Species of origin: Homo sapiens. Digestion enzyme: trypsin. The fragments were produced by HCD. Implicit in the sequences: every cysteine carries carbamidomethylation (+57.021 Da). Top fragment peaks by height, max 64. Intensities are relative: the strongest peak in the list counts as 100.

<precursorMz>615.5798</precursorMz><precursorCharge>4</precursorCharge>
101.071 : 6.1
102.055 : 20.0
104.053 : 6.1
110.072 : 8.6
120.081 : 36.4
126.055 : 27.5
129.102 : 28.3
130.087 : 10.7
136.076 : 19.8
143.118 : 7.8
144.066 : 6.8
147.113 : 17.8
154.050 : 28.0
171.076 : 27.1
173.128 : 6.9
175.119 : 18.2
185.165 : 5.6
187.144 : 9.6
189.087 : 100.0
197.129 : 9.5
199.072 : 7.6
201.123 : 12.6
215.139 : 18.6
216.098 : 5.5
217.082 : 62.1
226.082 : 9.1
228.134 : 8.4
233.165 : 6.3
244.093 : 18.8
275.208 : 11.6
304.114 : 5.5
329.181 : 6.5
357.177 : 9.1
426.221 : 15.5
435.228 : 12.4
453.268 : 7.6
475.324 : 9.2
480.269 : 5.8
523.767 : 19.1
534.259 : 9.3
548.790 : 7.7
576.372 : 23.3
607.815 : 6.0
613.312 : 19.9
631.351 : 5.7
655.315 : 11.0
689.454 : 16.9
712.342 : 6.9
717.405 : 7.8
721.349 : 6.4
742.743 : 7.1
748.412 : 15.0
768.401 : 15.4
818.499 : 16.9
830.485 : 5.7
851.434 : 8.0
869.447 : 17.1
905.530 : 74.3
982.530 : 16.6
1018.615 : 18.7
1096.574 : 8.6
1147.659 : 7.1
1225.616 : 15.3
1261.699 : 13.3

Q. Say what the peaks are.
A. Q immonium (101.071); E immonium (102.055); y1-H2O (129.102); y1-NH3 (130.087); y1 (147.113); int IS-CO (173.128); int IT-CO (187.144); a2 (189.087); int IT-H2O (197.129); b2-H2O (199.072); int IS (201.123); int IT (215.139); int NE-CO (216.098); b2 (217.082); int NE-H2O (226.082); int IN (228.134); int NE (244.093); y2 (275.208); b3 (304.114); int TIN (329.181); int INE (357.177); y8++ (453.268); y4 (475.324); b10-H2O++ (534.259); y5 (576.372); y11++ (631.351); y6 (689.454); b13-H2O++ (712.342); b13++ (721.349); y20+++ (748.412); y7 (818.499); y8 (905.530); y9 (1018.615); y10 (1147.659); y11 (1261.699)

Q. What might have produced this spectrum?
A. SESGERPQITINEISEITSIKK
Estimated confidence: 0.99

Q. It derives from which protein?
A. Histone acetyltransferase KAT5 (KAT5, Q92993), residues 431 to 452.

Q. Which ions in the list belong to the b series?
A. b2, b3 and b13.

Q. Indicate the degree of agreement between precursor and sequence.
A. The calculated value is m/z 615.5802, and the resulting error is -0.6 ppm.

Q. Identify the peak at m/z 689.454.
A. m/z: 689.454 | Ion: y6 | Description: the last 6 residues (ITSIKK), charge 1+